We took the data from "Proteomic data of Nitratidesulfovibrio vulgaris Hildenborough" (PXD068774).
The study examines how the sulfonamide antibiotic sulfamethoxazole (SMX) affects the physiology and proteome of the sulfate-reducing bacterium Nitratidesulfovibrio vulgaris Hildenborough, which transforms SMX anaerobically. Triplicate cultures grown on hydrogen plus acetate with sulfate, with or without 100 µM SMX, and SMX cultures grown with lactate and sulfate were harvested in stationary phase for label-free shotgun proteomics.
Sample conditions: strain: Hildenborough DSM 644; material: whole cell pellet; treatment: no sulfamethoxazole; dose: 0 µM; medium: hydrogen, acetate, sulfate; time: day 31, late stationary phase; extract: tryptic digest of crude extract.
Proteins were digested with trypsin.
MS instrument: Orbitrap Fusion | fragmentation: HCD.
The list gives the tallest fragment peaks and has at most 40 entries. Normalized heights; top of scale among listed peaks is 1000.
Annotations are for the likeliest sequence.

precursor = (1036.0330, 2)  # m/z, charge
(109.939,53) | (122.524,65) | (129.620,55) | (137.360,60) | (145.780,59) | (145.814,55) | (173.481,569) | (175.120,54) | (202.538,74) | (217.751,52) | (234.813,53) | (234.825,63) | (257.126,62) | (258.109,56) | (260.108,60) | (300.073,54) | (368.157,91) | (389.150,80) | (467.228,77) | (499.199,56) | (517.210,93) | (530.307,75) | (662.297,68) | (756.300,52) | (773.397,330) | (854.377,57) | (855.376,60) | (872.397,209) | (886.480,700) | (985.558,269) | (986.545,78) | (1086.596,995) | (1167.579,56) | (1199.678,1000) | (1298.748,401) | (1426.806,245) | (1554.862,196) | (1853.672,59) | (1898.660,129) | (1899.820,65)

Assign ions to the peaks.
y1 +R at 175.120; y4 +NLQ at 530.307; y6 +NE at 773.397; y7 +L at 886.480; y9 +TV at 1086.596; y10 +I at 1199.678; y11 +V at 1298.748; y12 +Q at 1426.806; y13 +Q at 1554.862; b3 +MGA at 260.108; b4 +E at 389.150; b5 +Q at 517.210; b8 +QQV at 872.397; b5-H2O at 499.199; b7-NH3 at 756.300; b8-NH3 at 855.376; b11-H2O at 1167.579; int(QQ) at 257.126; int(EQ) at 258.109

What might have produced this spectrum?
MGAEQQQVITVLNENLQR 99%

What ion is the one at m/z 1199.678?
It is y10 at m/z 1199.678: the last 10 residues (ITVLNENLQR), charge 1+.

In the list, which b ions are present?
b3, b4, b5 and b8.

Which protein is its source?
Lipoprotein, putative (DVU_1537, Q72BU7), residues 92 to 109.